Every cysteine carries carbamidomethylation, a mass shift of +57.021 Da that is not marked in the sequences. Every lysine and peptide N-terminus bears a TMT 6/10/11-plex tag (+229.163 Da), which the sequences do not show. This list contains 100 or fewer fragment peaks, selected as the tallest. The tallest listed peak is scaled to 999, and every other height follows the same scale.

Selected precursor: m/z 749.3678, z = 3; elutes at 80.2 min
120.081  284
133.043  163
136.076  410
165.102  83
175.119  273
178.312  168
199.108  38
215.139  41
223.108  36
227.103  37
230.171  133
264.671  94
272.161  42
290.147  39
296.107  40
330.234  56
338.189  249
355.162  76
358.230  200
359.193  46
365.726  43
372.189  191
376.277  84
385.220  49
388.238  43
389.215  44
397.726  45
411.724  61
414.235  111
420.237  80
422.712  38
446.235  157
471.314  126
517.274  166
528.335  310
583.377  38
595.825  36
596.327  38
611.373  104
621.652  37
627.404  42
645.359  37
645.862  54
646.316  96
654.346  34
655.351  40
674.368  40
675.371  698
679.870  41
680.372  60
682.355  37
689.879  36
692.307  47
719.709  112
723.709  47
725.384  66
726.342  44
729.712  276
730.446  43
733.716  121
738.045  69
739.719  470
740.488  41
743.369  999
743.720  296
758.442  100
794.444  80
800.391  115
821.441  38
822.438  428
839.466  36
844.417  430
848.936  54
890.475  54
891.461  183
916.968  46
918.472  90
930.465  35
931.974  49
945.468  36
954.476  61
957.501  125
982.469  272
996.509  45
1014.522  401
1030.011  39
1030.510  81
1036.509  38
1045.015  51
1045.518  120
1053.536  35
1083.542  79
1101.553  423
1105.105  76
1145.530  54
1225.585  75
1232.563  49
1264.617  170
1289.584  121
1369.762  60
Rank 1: QIGM(ox)FCYSGLTPEQVDR
Reliability: firm, 99%
Also possible: none in contention
Modified residues: oxidation on M4 | Calculated monoisotopic mass: 2245.0710 Da | Precursor error: +4.7 ppm | Backbone bonds with an ion: 16 of 16 | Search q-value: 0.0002 | Residues the ladder does not order: none
Annotation:
* 120.08 = imm. F
* 133.04 = imm. C(cam)
* 136.08 = imm. Y
* 175.12 = y1+
* 199.11 = internal TP
* 215.14 = internal LT
* 227.10 = internal PE
* 230.17 = cleaved tag
* 272.16 = internal GLT
* 290.15 = y2+
* 330.23 = a1+
* 355.16 = internal PEQ
* 358.23 = b1+
* 359.19 = internal SGLT
* 372.19 = y6++
* 389.22 = y3+
* 422.71 = y7++
* 471.31 = b2+
* 517.27 = y4+
* 528.34 = b3+
* 611.37 = b4-CH4SO+
* 646.32 = y5+
* 675.37 = b4+
* 726.34 = y6-NH3+
* 743.37 = y6+
* 758.44 = b5-CH4SO+
* 794.44 = a5+
* 822.44 = b5+
* 844.42 = y7+
* 918.47 = b6-CH4SO+
* 954.48 = a6+
* 957.50 = y8+
* 982.47 = b6+
* 996.51 = y9-H2O+
* 1014.52 = y9+
* 1083.54 = y10-H2O+
* 1101.55 = y10+
* 1145.53 = b7+
* 1225.59 = b9-CH4SO+
* 1232.56 = b8+
* 1264.62 = y11+
* 1289.58 = b9+

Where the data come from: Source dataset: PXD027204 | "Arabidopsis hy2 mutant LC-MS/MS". Sample: Arabidopsis thaliana. The study asks how the phytochromobilin synthase gene HY2 takes part in the salt stress response of Arabidopsis. Seedlings of wild type (Col-4) and the hy2 mutant were treated with 200 mM NaCl or water (mock) for 5 h. Proteins were compared by TMT6-labelled quantitative proteomics with peptide pre-fractionation. The sample: strain: Col-4; material: seedlings; genotype: wild type; medium: half-strength Murashige and Skoog, 1% sucrose, agar; fraction: 5. The peptides come from proteins digested with trypsin. Fragmentation was carried out by HCD, with Orbitrap Fusion Lumos as the instrument.